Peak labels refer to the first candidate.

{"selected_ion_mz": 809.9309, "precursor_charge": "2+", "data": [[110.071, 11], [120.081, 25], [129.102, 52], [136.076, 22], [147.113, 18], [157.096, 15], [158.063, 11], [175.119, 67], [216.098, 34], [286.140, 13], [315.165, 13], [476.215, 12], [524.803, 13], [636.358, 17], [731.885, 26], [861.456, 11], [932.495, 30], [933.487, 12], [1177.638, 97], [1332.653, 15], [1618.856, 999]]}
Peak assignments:
* 120.08 = immonium F
* 129.10 = a2
* 157.10 = b2
* 175.12 = y1
* 286.14 = int IGD
* 524.80 = y9^2
* 636.36 = y5
* 731.89 = y13^2
* 861.46 = y7-NH3
* 932.50 = y8-NH3
* 1177.64 = y10
* 1332.65 = y12-NH3
* 1618.86 = precursor
Best match: GVIGDEVALEFGTRR
Confidence: 0.90
Other candidates: nothing close
Mods: none
Mass error: -0.1 ppm
Bond coverage: 5 of 14
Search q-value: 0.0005
Source protein: Nicotinate phosphoribosyltransferase (pncB, O32090)
Observed mass: 1617.847 Da

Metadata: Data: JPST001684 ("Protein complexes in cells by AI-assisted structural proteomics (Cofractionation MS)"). The sample was obtained from Bacillus subtilis subsp. subtilis str. 168. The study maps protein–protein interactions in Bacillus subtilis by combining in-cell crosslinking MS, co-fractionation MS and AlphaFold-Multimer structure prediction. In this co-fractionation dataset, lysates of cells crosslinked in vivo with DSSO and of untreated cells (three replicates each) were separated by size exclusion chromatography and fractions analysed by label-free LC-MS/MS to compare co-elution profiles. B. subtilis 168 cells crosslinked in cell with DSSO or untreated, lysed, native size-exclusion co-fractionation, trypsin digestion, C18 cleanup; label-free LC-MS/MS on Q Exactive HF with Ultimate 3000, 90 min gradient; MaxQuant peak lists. Recorded for this sample: strain: 168. The protease used was trypsin.